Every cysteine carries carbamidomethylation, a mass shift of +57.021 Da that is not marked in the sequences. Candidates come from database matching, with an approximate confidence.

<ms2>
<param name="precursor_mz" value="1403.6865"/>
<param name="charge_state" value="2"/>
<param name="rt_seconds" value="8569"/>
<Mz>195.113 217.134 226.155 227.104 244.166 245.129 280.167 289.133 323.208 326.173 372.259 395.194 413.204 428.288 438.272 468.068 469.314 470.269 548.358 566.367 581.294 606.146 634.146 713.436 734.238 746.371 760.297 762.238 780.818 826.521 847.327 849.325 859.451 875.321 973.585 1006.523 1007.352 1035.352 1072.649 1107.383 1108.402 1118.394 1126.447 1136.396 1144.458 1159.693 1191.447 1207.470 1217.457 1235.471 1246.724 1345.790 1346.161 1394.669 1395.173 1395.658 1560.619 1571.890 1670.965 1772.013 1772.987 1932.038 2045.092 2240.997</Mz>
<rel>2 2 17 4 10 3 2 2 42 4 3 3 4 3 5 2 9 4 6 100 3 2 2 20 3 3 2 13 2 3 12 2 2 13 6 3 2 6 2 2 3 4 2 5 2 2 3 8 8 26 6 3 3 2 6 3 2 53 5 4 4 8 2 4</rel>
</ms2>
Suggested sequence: GPPCPPCPAPEFEGGPSVFLFPPKPK, probability 90%
Formula: C132H192N30O34S2; Matched intensity: 46%; Bond coverage: 9 of 25; Precursor neutral mass: 2805.358 Da; Peptide ends: one end was not made by the enzyme; Residues whose order the peaks leave open: G1-P16, P25-K26
Peaks accounted for:
* 244.166 = y2 +PK
* 372.259 = y3 +K
* 469.314 = y4 +P
* 566.367 = y5 +P
* 713.436 = y6 +F
* 826.521 = y7 +L
* 973.585 = y8 +F
* 1072.649 = y9 +V
* 1159.693 = y10 +S
* 2240.997 = b21
* 226.155 = y2-H2O
* 1394.669 = parent-H2O++
* 1395.173 = parent-NH3++
* 323.208 = PPK internal
* 395.194 = PAPE internal

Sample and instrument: The peptides come from proteins digested with trypsin. These are HCD spectra acquired on Q Exactive HF.